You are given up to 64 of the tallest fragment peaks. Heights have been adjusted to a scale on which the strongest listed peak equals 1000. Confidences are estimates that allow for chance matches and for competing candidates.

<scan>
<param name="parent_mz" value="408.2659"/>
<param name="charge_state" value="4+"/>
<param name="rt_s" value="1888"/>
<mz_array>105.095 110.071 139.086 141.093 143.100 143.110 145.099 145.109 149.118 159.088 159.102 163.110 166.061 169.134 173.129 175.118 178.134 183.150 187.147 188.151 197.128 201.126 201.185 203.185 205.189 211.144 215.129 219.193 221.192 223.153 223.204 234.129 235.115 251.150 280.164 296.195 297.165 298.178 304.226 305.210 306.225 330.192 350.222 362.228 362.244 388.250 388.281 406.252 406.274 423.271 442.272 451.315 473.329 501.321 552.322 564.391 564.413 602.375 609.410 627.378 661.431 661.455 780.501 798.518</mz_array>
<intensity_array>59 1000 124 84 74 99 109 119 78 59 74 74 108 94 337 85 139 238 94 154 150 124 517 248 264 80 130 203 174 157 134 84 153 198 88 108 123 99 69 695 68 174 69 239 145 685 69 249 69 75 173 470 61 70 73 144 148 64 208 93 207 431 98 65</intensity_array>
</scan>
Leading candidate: (itraq8)-TLTVLHPLK(itraq8)
Confidence: near certain, 99%
Molecular formula: C62[13C]14H132N18[15N]2O18
Monoisotopic mass: 1629.0439 Da
Precursor mass error: -5.8 ppm
Explained intensity: 23%
Bonds covered: 5 of 8
Protein: Protein YIPF (YIPF5, A0ABI7XNP0)
Residues: 107-115
Fragment annotation: y1 451.315; y2 564.413; y3 661.455; y4 798.518; b1 406.252; y4-H2O 780.501; b3-H2O 602.375; internal-VLH 350.222; imm. H 110.071

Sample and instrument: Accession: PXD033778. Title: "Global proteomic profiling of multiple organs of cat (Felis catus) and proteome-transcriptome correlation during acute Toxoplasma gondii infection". The sample was obtained from Felis catus. Cleaved with trypsin. Which instrument? TripleTOF 5600.